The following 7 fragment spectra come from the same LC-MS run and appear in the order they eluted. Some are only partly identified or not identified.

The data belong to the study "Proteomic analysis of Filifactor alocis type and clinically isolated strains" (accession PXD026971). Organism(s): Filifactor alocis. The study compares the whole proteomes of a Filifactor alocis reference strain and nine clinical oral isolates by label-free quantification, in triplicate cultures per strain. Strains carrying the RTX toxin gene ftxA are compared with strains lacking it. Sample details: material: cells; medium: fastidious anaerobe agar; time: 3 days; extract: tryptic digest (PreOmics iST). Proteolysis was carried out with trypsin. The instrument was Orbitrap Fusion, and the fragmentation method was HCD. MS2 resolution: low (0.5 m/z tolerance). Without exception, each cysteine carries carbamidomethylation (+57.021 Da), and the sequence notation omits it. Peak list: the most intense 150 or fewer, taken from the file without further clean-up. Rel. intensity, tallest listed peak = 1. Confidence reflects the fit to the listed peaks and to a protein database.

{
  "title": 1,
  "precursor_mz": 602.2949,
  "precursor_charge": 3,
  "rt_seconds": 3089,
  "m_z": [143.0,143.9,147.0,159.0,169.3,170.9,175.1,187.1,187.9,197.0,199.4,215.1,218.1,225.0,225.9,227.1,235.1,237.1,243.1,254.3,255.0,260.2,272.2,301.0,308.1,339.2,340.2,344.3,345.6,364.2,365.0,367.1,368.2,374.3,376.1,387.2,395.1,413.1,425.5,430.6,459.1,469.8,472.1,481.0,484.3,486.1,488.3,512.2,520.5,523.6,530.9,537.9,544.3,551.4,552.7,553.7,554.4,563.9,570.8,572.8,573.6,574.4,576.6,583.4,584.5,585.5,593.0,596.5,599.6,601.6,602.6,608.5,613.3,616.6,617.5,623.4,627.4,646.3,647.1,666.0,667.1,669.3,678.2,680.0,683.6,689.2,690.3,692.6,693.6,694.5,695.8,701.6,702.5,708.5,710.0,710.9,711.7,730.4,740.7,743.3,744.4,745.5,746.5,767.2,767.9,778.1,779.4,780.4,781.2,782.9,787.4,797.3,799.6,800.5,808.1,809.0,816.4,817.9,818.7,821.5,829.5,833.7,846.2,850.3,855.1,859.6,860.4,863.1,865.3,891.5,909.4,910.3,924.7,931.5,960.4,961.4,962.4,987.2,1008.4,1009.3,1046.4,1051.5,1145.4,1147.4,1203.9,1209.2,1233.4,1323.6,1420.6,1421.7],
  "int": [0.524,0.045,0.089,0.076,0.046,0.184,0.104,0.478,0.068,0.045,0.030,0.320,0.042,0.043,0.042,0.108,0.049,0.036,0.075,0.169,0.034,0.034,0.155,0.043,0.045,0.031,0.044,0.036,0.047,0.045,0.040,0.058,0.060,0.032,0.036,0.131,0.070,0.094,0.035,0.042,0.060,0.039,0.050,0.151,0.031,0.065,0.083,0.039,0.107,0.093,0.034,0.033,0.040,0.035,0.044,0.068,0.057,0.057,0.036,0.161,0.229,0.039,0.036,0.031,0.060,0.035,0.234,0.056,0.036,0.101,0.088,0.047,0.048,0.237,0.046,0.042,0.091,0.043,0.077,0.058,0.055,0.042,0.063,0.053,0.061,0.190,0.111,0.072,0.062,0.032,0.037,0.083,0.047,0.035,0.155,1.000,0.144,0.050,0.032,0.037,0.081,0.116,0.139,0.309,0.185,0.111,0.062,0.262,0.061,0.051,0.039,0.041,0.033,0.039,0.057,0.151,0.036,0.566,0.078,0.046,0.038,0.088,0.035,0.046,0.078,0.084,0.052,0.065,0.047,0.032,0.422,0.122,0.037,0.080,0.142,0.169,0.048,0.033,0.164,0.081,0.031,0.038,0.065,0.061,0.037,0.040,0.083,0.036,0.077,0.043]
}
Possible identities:
- GITISTSHVEYETPN[Deamidated]R	fairly confident, 95%
Calculated mass: 1803.8639 Da; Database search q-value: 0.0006
Fragment annotation:
m/z 143.0: a2
m/z 170.9: b2
m/z 175.1: y1
m/z 272.2: b3
m/z 387.2: y3
m/z 472.1: b5
m/z 488.3: y4
m/z 573.6: y9++
m/z 616.6: y10++
m/z 710.0: b13++
m/z 710.9: y12++
m/z 767.2: y13++
m/z 780.4: y6
m/z 781.2: y6 isotope
m/z 797.3: b8
m/z 809.0: y14-H2O++
m/z 817.9: y14++
m/z 909.4: y7
m/z 910.3: y7 isotope
m/z 1008.4: y8
m/z 1009.3: y8 isotope
m/z 1420.6: y12
m/z 1421.7: y12 isotope

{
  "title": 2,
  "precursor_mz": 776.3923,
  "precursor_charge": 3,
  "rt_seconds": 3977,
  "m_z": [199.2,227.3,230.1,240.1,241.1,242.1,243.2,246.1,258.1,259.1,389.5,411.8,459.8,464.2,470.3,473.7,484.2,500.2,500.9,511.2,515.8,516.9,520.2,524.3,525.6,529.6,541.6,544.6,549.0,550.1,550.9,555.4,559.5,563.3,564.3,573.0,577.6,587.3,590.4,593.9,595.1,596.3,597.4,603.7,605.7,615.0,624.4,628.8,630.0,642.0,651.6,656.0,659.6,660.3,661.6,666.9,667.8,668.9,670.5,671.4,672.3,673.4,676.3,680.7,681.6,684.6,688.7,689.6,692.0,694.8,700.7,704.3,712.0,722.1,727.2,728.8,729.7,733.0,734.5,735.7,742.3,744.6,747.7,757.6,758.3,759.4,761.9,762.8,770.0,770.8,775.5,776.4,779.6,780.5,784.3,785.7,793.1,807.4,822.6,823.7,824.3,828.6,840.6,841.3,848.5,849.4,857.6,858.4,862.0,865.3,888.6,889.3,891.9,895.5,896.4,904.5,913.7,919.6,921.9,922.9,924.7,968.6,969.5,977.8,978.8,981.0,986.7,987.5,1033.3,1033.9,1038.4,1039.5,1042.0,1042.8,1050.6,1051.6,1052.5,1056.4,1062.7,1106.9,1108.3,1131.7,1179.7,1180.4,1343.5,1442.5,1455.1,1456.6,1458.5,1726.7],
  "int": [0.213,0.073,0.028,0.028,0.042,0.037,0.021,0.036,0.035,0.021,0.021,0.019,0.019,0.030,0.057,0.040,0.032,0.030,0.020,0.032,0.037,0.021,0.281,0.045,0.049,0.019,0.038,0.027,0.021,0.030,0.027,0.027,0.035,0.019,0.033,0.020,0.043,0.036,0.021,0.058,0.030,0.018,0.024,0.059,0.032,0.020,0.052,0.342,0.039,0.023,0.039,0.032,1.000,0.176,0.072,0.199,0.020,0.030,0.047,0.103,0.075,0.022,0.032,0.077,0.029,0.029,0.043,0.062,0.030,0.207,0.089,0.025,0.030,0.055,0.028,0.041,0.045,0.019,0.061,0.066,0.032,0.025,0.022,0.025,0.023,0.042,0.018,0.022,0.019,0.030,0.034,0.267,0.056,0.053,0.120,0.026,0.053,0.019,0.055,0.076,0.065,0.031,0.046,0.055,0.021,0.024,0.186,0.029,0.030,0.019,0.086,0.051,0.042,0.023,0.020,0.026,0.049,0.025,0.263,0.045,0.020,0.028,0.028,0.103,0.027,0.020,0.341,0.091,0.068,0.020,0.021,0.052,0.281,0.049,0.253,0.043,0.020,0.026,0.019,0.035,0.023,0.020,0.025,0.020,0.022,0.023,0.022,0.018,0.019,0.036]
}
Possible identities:
- LLQEEEQNYEEVYRGSIVK isolated at M+1	confident, 99%
Calculated mass: 2325.1489 Da; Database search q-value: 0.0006
Fragment annotation:
m/z 199.2: a2
m/z 227.3: b2
m/z 590.4: y10++
m/z 659.6: y6
m/z 700.7: y17+++
m/z 742.3: b6
m/z 784.3: y13-H2O++ or y13-NH3++
m/z 822.6: y7
m/z 857.6: y14++
m/z 921.9: y15++
m/z 977.8: y16-H2O++
m/z 986.7: y16++
m/z 1050.6: y9 or y17++
m/z 1179.7: y10

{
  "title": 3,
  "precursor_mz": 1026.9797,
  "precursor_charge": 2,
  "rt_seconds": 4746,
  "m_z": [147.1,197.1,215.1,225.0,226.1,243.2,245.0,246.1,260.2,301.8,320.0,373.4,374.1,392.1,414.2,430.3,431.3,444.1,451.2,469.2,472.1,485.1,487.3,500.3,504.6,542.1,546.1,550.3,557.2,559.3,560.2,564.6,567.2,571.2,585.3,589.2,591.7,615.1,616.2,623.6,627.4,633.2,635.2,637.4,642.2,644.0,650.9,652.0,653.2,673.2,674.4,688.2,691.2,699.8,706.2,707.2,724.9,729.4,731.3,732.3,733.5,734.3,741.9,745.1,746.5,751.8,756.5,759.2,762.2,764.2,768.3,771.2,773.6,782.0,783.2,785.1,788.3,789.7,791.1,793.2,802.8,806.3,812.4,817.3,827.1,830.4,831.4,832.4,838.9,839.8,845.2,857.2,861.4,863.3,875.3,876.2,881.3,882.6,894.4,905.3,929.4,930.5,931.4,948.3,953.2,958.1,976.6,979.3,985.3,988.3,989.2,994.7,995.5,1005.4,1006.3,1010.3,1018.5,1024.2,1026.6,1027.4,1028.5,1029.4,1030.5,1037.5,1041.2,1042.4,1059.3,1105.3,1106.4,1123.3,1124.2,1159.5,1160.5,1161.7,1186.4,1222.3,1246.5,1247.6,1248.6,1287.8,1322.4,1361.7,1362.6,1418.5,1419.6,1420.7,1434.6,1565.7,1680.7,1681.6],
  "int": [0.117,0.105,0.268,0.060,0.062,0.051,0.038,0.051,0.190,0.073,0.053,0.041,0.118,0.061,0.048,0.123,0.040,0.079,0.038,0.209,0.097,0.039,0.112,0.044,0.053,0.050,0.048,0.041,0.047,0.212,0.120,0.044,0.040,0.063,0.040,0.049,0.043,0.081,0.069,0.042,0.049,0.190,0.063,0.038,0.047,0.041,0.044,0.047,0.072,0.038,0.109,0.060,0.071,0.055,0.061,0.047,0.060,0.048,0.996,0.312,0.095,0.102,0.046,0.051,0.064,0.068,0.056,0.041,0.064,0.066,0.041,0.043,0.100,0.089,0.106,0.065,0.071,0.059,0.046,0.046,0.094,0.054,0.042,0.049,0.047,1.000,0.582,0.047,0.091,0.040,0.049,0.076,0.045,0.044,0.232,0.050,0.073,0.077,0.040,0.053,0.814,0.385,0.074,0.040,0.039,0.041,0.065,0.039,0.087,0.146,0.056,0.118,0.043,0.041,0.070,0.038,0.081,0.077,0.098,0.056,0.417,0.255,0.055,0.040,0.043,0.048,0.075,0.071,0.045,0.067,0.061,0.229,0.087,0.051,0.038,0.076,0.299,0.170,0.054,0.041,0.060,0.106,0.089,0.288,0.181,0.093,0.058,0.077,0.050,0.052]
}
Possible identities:
- EIEDM[Oxidation]GDSMVVVGDEGIIK isolated at M+1	confident, 99%
Calculated mass: 2050.9439 Da; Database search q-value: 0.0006
Fragment annotation:
m/z 147.1: y1
m/z 215.1: a2
m/z 225.0: b2-H2O
m/z 260.2: y2
m/z 430.3: y4
m/z 431.3: y4 isotope
m/z 469.2: b4-H2O
m/z 487.3: b4
m/z 559.3: y5
m/z 673.2: b6-H2O
m/z 674.4: y6
m/z 691.2: b6
m/z 731.3: y7
m/z 732.3: y7 isotope
m/z 783.2: y15++
m/z 806.3: b7
m/z 812.4: y8-H2O
m/z 830.4: y8
m/z 831.4: y8 isotope
m/z 875.3: b8-H2O
m/z 929.4: y9
m/z 930.5: y9 isotope
m/z 1006.3: b9-H2O
m/z 1024.2: b9
m/z 1105.3: b10-H2O
m/z 1106.4: b10-H2O isotope
m/z 1123.3: b10
m/z 1159.5: y11
m/z 1160.5: y11 isotope
m/z 1222.3: b11
m/z 1246.5: y12
m/z 1247.6: y12 isotope
m/z 1361.7: y13
m/z 1362.6: y13 isotope
m/z 1418.5: y14
m/z 1419.6: y14 isotope
m/z 1565.7: y15
m/z 1680.7: y16
m/z 1681.6: y16 isotope

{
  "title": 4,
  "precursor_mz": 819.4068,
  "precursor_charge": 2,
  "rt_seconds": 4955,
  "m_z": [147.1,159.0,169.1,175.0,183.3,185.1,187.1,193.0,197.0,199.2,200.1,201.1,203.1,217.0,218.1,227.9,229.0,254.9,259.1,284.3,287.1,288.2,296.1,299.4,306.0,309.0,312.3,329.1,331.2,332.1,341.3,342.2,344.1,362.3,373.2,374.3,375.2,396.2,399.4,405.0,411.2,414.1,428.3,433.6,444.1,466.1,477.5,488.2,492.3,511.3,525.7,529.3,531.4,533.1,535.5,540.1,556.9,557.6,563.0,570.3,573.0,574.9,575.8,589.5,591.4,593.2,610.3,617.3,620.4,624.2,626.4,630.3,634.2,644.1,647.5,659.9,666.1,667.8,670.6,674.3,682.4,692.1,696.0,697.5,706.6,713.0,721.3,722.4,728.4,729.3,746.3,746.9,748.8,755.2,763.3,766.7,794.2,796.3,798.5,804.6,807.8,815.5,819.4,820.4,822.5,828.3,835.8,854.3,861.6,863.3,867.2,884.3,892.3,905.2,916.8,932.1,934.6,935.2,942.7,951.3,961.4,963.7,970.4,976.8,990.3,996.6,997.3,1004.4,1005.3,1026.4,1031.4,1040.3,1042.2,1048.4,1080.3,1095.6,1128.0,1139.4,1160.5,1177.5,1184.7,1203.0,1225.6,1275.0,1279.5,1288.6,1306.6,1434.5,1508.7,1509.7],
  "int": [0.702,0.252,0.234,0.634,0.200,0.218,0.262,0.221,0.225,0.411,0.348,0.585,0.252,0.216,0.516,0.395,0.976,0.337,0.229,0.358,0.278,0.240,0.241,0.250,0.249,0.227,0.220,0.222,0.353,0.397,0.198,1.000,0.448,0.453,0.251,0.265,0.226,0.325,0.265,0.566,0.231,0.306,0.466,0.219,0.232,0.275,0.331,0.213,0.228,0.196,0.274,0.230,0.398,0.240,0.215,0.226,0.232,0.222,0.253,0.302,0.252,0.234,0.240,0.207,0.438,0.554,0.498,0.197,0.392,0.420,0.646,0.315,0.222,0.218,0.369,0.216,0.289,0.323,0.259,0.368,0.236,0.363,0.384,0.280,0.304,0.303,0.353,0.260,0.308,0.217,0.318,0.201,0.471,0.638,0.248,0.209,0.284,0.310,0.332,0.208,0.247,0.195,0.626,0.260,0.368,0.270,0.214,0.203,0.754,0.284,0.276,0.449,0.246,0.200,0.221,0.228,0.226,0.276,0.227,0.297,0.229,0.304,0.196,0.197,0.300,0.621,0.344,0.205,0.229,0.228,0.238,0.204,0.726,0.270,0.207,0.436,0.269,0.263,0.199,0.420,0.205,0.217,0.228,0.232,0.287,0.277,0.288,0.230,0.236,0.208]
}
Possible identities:
- SDMGGSAAVIGAMSAIAK isolated at M+1	leaning, 80%
Fragment annotation:
m/z 147.1: y1
m/z 175.0: a2
m/z 185.1: b2-H2O
m/z 203.1: b2
m/z 218.1: y2
m/z 306.0: a3
m/z 331.2: y3
m/z 373.2: b4-H2O
m/z 620.4: y6
m/z 624.2: y14++
m/z 861.6: y9
m/z 1288.6: b15-H2O
m/z 1306.6: b15

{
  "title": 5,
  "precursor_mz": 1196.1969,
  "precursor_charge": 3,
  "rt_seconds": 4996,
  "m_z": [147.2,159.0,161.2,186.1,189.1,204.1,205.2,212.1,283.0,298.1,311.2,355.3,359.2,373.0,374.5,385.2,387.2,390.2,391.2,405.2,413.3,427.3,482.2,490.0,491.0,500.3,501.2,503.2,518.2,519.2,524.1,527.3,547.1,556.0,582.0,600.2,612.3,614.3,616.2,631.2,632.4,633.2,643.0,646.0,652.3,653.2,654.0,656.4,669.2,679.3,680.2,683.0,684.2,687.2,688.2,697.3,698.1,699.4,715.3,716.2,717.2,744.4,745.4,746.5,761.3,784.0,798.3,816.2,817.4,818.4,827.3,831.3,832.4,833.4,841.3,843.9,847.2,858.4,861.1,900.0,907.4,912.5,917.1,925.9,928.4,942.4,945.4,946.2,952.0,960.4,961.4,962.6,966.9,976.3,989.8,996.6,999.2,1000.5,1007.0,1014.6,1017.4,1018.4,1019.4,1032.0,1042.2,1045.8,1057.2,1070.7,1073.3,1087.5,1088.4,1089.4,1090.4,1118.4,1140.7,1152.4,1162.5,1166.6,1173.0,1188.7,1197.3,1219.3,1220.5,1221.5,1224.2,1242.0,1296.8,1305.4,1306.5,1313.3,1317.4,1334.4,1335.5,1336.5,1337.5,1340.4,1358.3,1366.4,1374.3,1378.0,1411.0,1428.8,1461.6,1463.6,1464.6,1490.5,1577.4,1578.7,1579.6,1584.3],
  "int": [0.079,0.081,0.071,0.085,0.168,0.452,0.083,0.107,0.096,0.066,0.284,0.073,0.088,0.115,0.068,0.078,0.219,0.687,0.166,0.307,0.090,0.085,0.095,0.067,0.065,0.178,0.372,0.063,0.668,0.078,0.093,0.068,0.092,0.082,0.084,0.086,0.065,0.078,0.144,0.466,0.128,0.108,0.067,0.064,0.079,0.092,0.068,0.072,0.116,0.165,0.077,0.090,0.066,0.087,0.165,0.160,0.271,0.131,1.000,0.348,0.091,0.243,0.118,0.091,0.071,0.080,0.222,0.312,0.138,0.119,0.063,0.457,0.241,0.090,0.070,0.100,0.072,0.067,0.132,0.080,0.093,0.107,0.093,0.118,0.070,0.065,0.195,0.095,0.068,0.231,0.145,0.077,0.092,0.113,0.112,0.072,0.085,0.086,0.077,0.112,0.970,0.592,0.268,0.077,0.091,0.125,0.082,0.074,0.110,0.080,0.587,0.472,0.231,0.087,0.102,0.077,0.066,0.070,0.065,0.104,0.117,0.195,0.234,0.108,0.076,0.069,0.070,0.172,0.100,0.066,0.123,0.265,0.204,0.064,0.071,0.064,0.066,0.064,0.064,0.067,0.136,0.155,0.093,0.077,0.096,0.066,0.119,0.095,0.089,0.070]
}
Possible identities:
- STTDPNVTEQNSTDETGNTNEDM[Oxidation]AGESLLQWGK isolated at M+1	leaning, 80%
Fragment annotation:
m/z 147.2: y1
m/z 159.0: imm. W
m/z 186.1: y2-H2O
m/z 189.1: b2
m/z 204.1: y2
m/z 390.2: y3
m/z 391.2: y3 isotope
m/z 405.2: b4
m/z 501.2: y4-NH3
m/z 518.2: y4
m/z 519.2: y4 isotope
m/z 614.3: y5-NH3
m/z 616.2: b6
m/z 631.2: y5
m/z 632.4: y5 isotope
m/z 697.3: b7-H2O
m/z 698.1: b7-NH3
m/z 715.3: b7
m/z 716.2: b7 isotope
m/z 744.4: y6
m/z 745.4: y6 isotope
m/z 798.3: b8-H2O
m/z 816.2: b8
m/z 831.3: y7
m/z 832.4: y7 isotope
m/z 861.1: b16++
m/z 928.4: b9-NH3
m/z 942.4: y8-H2O
m/z 945.4: b9
m/z 946.2: b9 isotope
m/z 960.4: y8
m/z 961.4: y8 isotope
m/z 1000.5: y9-NH3
m/z 1017.4: y9
m/z 1018.4: y9 isotope
m/z 1073.3: b10
m/z 1088.4: y10
m/z 1089.4: y10 isotope
m/z 1118.4: b21++
m/z 1378.0: b26++
m/z 1461.6: y13-H2O
m/z 1490.5: b14

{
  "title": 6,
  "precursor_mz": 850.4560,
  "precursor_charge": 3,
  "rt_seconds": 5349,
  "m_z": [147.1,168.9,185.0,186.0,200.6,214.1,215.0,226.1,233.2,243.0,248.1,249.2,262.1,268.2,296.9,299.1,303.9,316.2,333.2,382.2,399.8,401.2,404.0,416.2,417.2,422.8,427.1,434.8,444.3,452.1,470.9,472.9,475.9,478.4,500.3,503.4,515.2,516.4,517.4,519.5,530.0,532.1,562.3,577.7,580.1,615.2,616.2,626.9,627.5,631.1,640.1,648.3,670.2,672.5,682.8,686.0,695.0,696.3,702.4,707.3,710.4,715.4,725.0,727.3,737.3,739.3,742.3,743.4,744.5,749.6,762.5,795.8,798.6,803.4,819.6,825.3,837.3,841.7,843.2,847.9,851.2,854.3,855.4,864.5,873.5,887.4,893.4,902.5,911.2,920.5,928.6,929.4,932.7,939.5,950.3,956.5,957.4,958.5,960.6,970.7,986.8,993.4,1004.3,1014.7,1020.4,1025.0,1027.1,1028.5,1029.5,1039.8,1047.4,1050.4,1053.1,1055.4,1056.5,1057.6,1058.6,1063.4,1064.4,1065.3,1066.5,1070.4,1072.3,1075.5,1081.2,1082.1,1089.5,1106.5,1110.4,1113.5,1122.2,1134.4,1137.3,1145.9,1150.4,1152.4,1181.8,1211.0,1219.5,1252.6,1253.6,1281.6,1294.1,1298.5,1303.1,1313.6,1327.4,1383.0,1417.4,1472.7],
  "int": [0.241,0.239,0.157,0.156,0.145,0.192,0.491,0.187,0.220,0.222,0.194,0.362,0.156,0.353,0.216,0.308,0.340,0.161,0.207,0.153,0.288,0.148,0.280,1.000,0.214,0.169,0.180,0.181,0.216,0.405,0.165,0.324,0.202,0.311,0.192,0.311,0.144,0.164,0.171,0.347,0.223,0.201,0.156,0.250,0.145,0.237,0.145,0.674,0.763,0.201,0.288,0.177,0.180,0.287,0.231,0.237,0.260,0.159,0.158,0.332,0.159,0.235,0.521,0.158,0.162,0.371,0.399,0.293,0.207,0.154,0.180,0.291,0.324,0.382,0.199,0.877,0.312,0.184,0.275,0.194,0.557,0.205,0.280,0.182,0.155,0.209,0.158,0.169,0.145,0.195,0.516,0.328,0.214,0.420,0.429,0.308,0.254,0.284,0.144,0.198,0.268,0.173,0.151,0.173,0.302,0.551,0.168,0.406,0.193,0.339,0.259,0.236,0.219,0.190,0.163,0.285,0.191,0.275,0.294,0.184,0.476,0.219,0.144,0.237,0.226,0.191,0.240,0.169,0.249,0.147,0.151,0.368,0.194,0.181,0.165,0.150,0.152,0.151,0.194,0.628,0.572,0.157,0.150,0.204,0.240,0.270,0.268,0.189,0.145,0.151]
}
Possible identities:
- N[Deamidated]VVDANTAGIIVEPVQGEGGVIPATK	leaning, 75%
- NVVDAN[Deamidated]TAGIIVEPVQGEGGVIPATK	doubtful, 5%
The peaks do not settle the modification site.
Fragment annotation (first sequence):
m/z 147.1: y1
m/z 215.0: b2
m/z 248.1: y2
m/z 416.2: y4
m/z 417.2: y4 isotope
m/z 500.3: b5
m/z 626.9: y13++
m/z 715.4: b7
m/z 742.3: y8
m/z 825.3: b9-H2O
m/z 928.6: y10
m/z 929.4: y10 isotope
m/z 956.5: b10
m/z 1252.6: y13
m/z 1253.6: y13 isotope

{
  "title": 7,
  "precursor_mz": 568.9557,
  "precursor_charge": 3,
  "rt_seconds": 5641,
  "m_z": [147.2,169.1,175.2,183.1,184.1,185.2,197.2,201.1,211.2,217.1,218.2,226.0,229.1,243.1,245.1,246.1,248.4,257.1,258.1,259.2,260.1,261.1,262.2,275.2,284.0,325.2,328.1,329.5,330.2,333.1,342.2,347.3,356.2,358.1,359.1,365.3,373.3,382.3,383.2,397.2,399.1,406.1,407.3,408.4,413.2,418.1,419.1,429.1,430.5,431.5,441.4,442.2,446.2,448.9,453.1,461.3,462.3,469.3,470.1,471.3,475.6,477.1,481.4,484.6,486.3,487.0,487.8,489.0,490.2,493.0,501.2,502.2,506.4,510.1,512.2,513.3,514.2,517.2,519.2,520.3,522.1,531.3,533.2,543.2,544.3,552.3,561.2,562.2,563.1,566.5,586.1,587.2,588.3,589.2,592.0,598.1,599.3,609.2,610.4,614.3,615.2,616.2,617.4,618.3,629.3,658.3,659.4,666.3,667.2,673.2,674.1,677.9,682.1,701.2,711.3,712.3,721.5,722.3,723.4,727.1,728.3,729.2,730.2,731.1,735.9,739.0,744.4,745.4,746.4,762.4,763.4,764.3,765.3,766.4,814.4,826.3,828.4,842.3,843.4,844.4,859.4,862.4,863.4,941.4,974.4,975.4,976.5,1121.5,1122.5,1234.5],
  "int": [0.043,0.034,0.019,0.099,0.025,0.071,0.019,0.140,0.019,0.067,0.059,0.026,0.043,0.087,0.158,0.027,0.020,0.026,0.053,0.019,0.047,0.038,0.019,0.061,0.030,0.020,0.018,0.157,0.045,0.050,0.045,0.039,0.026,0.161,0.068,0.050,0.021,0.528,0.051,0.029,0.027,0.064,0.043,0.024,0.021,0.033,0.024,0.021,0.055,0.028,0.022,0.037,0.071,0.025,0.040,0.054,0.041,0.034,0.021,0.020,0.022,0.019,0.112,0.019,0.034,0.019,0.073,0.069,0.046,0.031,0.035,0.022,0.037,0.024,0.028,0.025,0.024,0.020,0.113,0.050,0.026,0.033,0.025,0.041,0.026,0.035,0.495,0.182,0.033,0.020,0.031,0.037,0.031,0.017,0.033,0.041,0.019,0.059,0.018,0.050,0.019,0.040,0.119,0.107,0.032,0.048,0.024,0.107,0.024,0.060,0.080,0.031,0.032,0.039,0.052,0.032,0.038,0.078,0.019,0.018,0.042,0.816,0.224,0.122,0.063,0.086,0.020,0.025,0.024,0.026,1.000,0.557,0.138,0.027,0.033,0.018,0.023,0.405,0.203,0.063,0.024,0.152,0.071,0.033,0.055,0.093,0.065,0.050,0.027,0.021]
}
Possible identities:
- CGDIDPAIVPFLMQK isolated at M+1	confident, 99%
Calculated mass: 1702.8422 Da; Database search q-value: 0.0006
Fragment annotation:
m/z 275.2: y2
m/z 329.5: b6++
m/z 333.1: b3
m/z 382.3: y6++
m/z 406.1: y3
m/z 519.2: y4
m/z 520.3: y4 isotope
m/z 561.2: b5
m/z 562.2: b5 isotope
m/z 666.3: y5
m/z 667.2: y5 isotope
m/z 729.2: b7
m/z 730.2: b7 isotope
m/z 763.4: y6
m/z 764.3: y6 isotope
m/z 842.3: b8
m/z 843.4: b8 isotope
m/z 862.4: y7
m/z 863.4: y7 isotope
m/z 941.4: b9
m/z 975.4: y8
m/z 976.5: y8 isotope